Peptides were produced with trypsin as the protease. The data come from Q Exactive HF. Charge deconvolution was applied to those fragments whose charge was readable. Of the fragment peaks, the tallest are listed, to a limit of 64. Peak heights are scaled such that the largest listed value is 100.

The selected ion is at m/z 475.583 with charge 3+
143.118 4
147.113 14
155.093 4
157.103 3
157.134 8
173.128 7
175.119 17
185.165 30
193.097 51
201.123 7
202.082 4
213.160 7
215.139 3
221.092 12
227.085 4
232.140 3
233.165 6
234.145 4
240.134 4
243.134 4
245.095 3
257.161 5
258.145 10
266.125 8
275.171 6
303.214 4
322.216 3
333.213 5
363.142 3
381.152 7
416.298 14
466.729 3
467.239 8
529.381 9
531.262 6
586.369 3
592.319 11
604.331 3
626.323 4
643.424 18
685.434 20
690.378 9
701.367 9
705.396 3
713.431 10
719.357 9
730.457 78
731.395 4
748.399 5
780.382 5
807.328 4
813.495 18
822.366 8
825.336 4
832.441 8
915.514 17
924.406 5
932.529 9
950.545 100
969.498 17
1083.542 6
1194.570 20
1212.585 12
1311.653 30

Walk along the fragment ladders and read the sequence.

The precursor appears at m/z 475.583 with charge 3+; its neutral mass is 1423.727 Da.

The y series is read from the C-terminus and starts from water plus a proton (19.018):
y1 147.113: +128.095 = K
y2 275.171: +128.058 = Q
y(n) 604.331: +329.160 = an unresolved gap
y(n) 719.357: +115.026 = D
y(n) 832.441: +113.084 = L/I
y(n) 969.498: +137.057 = H
y(n) 1083.542: +114.044 = N
y(n) 1212.585: +129.043 = E
y(n) 1311.653: +99.068 = V
Last y ion to MH+: 113.08 = L/I

What the steps support is LVENHLD{329.160}QK; they leave the rest open. L = Leu or Ile.

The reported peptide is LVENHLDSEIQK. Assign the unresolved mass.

329.160 = SEI (calculated 329.159)
Its calculated mass is 1423.731 Da, and the precursor gives 1423.727.

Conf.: confident
Labelled peaks: 147.11 -> y1; 185.17 -> a2; 213.16 -> b2; 257.16 -> y2-H2O; 258.15 -> y2-NH3; 275.17 -> y2; 363.14 -> int. ENH-H2O; 381.15 -> int. ENH; 604.33 -> y5; 719.36 -> y6; 832.44 -> y7; 969.50 -> y8; 1083.54 -> y9; 1194.57 -> y10-H2O; 1212.59 -> y10; 1311.65 -> y11